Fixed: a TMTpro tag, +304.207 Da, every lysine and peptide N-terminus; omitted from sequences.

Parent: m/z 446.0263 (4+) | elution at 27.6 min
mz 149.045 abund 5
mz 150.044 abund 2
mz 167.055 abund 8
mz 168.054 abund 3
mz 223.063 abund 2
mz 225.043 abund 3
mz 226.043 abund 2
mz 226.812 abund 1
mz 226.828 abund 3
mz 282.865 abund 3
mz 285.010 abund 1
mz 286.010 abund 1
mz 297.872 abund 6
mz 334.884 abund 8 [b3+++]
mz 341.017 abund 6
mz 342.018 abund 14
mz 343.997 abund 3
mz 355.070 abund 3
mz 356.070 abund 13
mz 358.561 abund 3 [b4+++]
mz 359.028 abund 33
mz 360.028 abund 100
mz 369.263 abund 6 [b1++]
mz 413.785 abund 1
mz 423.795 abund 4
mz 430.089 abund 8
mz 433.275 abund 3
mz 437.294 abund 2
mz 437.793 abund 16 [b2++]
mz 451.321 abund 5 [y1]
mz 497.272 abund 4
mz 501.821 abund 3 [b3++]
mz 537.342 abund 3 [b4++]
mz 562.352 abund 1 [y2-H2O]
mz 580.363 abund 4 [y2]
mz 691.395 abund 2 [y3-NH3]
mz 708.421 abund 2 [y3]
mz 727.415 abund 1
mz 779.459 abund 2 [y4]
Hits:
1) KHQAQEK 99%
PTMs: only the fixed ones
Calculated mass: 1780.0777 Da
Matched intensity: 19%
Bonds covered: 6 of 6
Precursor neutral mass: 1780.076 Da

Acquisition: Digestion protease: trypsin. Source instrument: Orbitrap Fusion Lumos.